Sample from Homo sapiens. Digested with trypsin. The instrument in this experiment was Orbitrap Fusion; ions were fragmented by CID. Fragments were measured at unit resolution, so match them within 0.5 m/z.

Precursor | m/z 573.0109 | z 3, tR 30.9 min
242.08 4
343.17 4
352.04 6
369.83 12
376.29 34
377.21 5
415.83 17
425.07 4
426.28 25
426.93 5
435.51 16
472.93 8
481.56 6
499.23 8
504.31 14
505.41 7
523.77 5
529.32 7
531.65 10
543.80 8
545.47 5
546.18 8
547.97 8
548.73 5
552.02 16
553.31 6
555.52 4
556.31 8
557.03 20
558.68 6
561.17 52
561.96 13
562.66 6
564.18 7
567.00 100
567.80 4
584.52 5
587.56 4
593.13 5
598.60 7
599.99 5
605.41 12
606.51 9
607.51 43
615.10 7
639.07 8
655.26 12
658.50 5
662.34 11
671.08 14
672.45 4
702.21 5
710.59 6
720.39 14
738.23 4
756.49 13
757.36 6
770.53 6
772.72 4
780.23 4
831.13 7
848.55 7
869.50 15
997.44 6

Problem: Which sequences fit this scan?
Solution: (tmt)-AGLLATLQDTQK(tmt) (probable)

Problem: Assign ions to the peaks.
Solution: 567.00 is precursor-H2O+++ | 607.51 is b10++ | 376.29 is y1+ | 426.28 is b7-H2O++ | 557.03 is b9++ | 435.51 is b7++ | 869.50 is b7+ | 504.31 is y2+ | 720.39 is y4+ | 756.49 is b6+ | 605.41 is y3+ | 369.83 is b6-H2O++ | 662.34 is b11-H2O++ | 531.65 is y7++ | 848.55 is y5+ | 757.36 is b6+ isotope | 584.52 is b4+ | 377.21 is y1+ isotope